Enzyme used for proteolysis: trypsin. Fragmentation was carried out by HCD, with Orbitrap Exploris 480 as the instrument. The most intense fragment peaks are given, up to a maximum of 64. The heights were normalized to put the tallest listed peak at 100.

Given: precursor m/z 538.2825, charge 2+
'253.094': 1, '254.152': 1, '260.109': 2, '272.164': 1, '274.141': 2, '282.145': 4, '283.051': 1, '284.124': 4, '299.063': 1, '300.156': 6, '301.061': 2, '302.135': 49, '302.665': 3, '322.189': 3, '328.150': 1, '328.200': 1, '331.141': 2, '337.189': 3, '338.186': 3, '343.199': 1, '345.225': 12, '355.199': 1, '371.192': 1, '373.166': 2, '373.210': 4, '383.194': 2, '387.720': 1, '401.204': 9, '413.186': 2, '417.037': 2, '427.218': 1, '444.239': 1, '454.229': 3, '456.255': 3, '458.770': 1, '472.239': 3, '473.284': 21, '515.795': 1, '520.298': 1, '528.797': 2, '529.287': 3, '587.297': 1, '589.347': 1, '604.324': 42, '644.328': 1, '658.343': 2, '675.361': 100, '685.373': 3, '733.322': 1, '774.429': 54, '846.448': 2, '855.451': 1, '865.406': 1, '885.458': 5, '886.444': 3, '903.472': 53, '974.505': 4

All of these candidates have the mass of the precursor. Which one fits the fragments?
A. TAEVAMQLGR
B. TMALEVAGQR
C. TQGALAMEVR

It's A: TAEVAMQLGR. The b and y ions that match come to 13 for A, 1 for B and 2 for C.

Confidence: 99%
Identified fragments:
* 345.225 = y3
* 473.284 = y4
* 604.324 = y5
* 302.665 = y5++
* 675.361 = y6
* 338.186 = y6++
* 774.429 = y7
* 387.720 = y7++
* 903.472 = y8
* 974.505 = y9
* 302.135 = b3
* 401.204 = b4
* 472.239 = b5
* 328.200 = y3-NH3
* 456.255 = y4-NH3
* 587.297 = y5-NH3
* 885.458 = y8-H2O
* 886.444 = y8-NH3
* 284.124 = b3-H2O
* 383.194 = b4-H2O
* 454.229 = b5-H2O
* 274.141 = a3
* 373.210 = a4
* 260.109 = int. MQ
* 282.145 = int. AEV-H2O
* 300.156 = int. AEV
* 331.141 = int. AMQ
* 371.192 = int. AEVA